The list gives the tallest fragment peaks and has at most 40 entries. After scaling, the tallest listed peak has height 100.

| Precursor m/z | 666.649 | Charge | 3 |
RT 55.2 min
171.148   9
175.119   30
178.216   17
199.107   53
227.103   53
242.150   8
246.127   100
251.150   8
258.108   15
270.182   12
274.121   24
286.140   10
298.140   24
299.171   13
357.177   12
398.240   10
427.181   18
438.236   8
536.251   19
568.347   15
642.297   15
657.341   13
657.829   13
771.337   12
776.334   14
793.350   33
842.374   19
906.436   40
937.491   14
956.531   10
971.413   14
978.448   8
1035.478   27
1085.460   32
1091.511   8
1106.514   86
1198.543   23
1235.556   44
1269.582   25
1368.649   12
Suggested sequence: C(+57.02)IAGEVVALNEAESNHER
Chance of being right: 99%
Backbone bonds with an ion: 10 of 17
Protein match: DmX-like protein 1 (DMXL1, Q9Y485)
Location: 1352-1369
Protein's organism: Homo sapiens
Residues whose order the peaks leave open: C1-I2, A3-V6, S14-E17
Assigned peaks:
175.119	y1
242.150	int. IAG
246.127	a2
258.108	int. AGE
270.182	int. VVA
274.121	b2
286.140	int. GEV
299.171	int. ALN
357.177	int. LNE
398.240	int. VALN
642.297	y5
771.337	y6
842.374	y7
971.413	y8
1085.460	y9
1198.543	y10
1269.582	y11
1368.649	y12

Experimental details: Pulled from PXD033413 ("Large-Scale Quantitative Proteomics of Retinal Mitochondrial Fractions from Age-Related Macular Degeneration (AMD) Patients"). The sample was taken from Homo sapiens. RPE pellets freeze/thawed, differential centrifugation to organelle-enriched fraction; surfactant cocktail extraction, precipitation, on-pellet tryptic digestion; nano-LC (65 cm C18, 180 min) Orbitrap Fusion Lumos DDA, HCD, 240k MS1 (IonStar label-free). Conditions of this sample: material: retinal pigment epithelium, organelle-enriched fraction; clinical group: early AMD (Minnesota Grading System stage 2). Digest: trypsin. The peptides were measured on Orbitrap Fusion Lumos.